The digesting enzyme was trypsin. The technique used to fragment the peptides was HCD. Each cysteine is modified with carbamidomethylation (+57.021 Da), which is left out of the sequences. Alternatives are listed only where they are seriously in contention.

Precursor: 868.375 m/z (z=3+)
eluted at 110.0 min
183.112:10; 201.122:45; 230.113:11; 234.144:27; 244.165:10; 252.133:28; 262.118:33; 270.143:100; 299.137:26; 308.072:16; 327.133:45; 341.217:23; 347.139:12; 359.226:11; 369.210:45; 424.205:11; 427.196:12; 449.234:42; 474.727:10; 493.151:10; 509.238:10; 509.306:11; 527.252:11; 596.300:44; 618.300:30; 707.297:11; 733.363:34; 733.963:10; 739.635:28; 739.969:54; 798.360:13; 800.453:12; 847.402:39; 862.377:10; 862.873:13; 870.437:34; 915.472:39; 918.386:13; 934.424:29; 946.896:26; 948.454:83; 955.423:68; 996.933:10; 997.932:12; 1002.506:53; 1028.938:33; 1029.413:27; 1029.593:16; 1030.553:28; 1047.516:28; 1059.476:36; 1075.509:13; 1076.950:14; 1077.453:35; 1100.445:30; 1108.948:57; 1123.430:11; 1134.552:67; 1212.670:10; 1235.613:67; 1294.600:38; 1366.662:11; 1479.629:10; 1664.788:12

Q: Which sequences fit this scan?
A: LSSVCM[+15.9949]GQEDNMTSVTNHFSQSK (confident, 99%)

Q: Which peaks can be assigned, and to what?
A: b2-H2O+ at 183.11, b2+ at 201.12, y2+ at 234.14, b3-H2O+ at 270.14, int(CM[+15.9949]) at 308.07, int(SVC) at 347.14, b4-H2O+ at 369.21, y7++ at 424.21, y4+ at 449.23, y8++ at 474.73, int(CM[+15.9949]GQ) at 493.15, y5+ at 596.30, y11++ at 618.30, y6+ at 733.36, y14++ at 798.36, y7+ at 847.40, precursor-H2O+++ at 862.38, y15++ at 862.87, y16-NH3++ at 918.39, y17-NH3++ at 946.90, y8+ at 948.45, y17++ at 955.42, y18-CH4SO++ at 996.93, y18++ at 1028.94, y9+ at 1047.52, y19-CH4SO++ at 1076.95, y19-NH3++ at 1100.45, y19++ at 1108.95, b10+ at 1123.43, y10+ at 1134.55, y11+ at 1235.61, y12+ at 1366.66

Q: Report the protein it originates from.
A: E3 ubiquitin-protein ligase RAD18 (RAD18, Q9NS91), residues 384 to 406.

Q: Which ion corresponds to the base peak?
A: m/z: 270.143 | Ion: b3-H2O+ | Description: the first 3 residues (LSS), charge 1+ after loss of water

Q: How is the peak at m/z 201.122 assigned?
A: The ion at m/z 201.122 is b2+, corresponding to the first 2 residues (LS), charge 1+.

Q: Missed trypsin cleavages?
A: Count: 0.